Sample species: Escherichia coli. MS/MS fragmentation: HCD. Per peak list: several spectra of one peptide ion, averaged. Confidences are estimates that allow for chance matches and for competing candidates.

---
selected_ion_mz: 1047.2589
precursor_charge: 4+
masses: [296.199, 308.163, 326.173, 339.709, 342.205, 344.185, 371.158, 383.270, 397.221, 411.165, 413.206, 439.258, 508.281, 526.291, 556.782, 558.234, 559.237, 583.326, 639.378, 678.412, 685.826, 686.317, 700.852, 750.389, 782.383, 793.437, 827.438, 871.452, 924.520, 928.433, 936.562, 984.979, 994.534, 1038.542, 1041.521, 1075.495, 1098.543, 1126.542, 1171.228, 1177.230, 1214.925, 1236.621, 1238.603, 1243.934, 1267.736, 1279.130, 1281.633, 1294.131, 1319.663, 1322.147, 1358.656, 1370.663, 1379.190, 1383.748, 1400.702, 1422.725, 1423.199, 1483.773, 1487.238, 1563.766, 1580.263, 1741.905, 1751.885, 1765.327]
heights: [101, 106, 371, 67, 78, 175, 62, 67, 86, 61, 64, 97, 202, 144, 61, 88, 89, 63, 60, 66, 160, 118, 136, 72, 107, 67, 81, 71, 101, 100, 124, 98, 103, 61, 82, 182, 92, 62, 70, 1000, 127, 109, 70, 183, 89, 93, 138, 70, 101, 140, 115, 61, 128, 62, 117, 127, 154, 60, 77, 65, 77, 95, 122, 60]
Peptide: ETILSLPGSEWEKEDYLNLIEQLDEEGFDDFTRVR
Estimated confidence: very high, 99%
Chemical formula: C186H281N45O65
Calculated monoisotopic mass: 4185.0066 Da
Intensity explained: 53%
Bond coverage: 17 of 34
Protein match: Ribosomal protein S12 methylthiotransferase accessory factor YcaO (ycaO, P75838)
Position in protein: 412-446
Marked peaks:
- b3-H2O, 326.173
- y5++, 339.709
- b3, 344.185
- internal PGSE, 371.158
- y6++, 397.221
- b4-H2O, 439.258
- b5-H2O, 526.291
- y9++, 556.782
- b6-H2O, 639.378
- y5, 678.412
- y11++, 685.826
- y11++ M+1, 686.317
- y6, 793.437
- y15++, 928.433
- y16++, 984.979
- y17++, 1041.521
- y18++, 1098.543
- y29+++, 1177.230
- y30+++, 1214.925
- y20++, 1236.621
- y31+++, 1243.934
- y32+++, 1281.633
- y21++, 1294.131
- y22++, 1358.656
- y11, 1370.663
- y24++, 1487.238
- y25++, 1580.263
- y29++, 1765.327